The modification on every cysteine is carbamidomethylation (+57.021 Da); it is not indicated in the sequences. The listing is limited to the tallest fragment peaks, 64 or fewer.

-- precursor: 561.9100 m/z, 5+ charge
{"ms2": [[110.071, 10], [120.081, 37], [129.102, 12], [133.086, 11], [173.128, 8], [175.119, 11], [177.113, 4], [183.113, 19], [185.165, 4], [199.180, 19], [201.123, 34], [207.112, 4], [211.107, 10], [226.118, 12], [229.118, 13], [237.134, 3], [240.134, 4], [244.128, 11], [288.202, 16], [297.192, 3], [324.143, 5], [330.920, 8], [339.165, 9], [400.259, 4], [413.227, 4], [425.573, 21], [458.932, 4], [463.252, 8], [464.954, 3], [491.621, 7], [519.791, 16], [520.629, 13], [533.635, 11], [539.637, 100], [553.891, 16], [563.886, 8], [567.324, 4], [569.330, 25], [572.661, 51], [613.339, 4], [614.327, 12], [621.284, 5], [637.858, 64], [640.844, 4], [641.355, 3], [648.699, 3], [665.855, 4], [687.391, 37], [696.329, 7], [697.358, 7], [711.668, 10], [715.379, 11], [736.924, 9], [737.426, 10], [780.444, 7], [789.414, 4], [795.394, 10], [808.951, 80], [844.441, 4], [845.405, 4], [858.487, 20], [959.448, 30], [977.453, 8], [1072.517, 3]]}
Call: EVQKFTEDLVGSVVHVLSHRQELR
Confidence in the match: good
Modified residues: none | Molecular formula: C123H201N37O38 | Theoretical neutral mass: 2804.4933 Da | Precursor error: +7.2 ppm | Measured neutral mass: 2804.514 Da | Residues the ladder does not order: E1-V2, Q3-E7, S18-E22
Peak identities:
175.119,y1+
288.202,y2+
463.252,y7++
519.791,y8++
569.330,y9++
637.858,y10++
425.573,y10+++
687.391,y11++
736.924,y12++
491.621,y12+++
780.444,y13++
520.629,y13+++
808.951,y14++
539.637,y14+++
858.487,y15++
572.661,y15+++
648.699,y17+++
229.118,b2+
977.453,b8+
211.107,b2-H2O+
339.165,b3-H2O+
614.327,b5-H2O+
715.379,b6-H2O+
845.405,b7-NH3+
959.448,b8-H2O+
201.123,a2+
226.118,VGS-H2O internal
237.134,VH internal
244.128,VGS internal
110.071,immonium H
120.081,immonium F
737.426,y12++ 13C

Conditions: Derived from Homo sapiens. Enzymatic digestion was performed using trypsin. Fragment ions were generated by HCD.